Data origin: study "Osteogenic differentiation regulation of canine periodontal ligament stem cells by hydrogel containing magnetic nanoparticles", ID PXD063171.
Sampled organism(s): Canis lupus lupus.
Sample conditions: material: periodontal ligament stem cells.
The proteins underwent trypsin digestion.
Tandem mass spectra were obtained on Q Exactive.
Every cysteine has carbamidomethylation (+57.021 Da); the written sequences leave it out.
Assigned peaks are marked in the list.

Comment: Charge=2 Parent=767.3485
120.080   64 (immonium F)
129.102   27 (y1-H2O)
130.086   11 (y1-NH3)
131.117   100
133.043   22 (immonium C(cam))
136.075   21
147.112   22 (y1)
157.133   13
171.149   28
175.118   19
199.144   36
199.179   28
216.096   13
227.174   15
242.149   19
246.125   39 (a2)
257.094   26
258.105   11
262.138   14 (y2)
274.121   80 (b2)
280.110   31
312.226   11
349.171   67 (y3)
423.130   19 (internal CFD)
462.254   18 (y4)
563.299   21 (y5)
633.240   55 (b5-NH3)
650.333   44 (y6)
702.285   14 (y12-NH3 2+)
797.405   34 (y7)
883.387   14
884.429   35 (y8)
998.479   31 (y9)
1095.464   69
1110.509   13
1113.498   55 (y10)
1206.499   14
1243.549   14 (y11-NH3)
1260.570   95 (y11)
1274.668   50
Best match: LCFDNSFSTISDK
Match confidence: 99%
Mods: only the fixed ones
Precursor error: +0.5 ppm
Bond coverage: 11 of 12
Protein: Transmembrane p24 trafficking protein 1 (TMED1, A0A8I3S3E1)
Position in protein: 104-116
Protein's organism: Canis lupus
Observed mass: 1532.682 Da